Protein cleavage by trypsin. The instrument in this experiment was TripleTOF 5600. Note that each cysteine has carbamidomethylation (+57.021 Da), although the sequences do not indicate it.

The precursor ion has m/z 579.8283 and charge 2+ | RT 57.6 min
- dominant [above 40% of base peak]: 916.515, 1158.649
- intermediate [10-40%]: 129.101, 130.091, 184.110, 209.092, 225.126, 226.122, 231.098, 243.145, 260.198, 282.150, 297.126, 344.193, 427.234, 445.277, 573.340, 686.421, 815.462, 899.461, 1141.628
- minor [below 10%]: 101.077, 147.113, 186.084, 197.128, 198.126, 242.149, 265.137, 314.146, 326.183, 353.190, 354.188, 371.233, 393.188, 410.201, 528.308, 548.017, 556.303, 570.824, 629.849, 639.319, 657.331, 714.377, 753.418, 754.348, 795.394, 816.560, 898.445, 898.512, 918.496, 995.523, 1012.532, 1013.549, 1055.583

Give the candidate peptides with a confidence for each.
NKTELQGQLK
Match confidence: 0.99

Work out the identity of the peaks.
147.113: y1 +K
260.198: y2 +L
445.277: y4 +GQ
573.340: y5 +Q
686.421: y6 +L
815.462: y7 +E
916.515: y8 +T
243.145: b2 +NK
344.193: b3 +T
714.377: b6 +ELQ
899.461: b8 +GQ
1012.532: b9 +L
129.101: y1-H2O
371.233: y3-NH3
556.303: y5-NH3
226.122: b2-NH3
326.183: b3-H2O
995.523: b9-NH3
570.824: precursor-H2O²⁺
1158.649: precursor
231.098: internal-TE
242.149: internal-LQ
314.146: internal-QGQ

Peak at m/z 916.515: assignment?
m/z 916.515: y8, the last 8 residues (TELQGQLK), charge 1+.

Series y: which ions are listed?
y1, y2, y4, y5, y6, y7 and y8.

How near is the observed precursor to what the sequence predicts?
That is an error of +1.4 ppm, since the calculated m/z is 579.8275.